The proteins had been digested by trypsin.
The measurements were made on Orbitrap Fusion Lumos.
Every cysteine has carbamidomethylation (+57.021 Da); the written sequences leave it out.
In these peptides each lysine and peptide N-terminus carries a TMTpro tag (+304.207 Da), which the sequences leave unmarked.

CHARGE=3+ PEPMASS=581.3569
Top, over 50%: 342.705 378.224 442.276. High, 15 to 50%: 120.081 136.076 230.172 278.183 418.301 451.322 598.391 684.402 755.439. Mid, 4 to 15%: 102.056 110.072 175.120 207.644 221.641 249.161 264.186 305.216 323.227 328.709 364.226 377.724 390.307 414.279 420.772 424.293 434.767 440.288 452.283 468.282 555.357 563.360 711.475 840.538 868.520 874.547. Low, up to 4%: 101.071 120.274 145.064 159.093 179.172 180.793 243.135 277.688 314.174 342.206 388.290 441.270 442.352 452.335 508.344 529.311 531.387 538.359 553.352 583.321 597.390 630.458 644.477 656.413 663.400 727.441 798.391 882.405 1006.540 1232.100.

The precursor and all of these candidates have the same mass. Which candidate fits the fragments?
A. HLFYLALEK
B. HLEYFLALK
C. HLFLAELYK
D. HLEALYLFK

Option D: HLEALYLFK. Matches among the b and y ions: 5 for A, 7 for B, 5 for C and 14 for D.

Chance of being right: 0.99
Annotation: E immonium at 102.056, H immonium at 110.072, F immonium at 120.081, Y immonium at 136.076, b1++ at 221.641, int. LE at 243.135, b2++ at 278.183, cleaved tag at 305.216, int. LEA at 314.174, b3++ at 342.705, b4++ at 378.224, a1 at 414.279, b5++ at 434.767, b1 at 442.276, y1 at 451.322, b2 at 555.357, y2 at 598.391, a3 at 656.413, b3 at 684.402, y3 at 711.475, a4 at 727.441, b4 at 755.439, b5 at 868.520, y4 at 874.547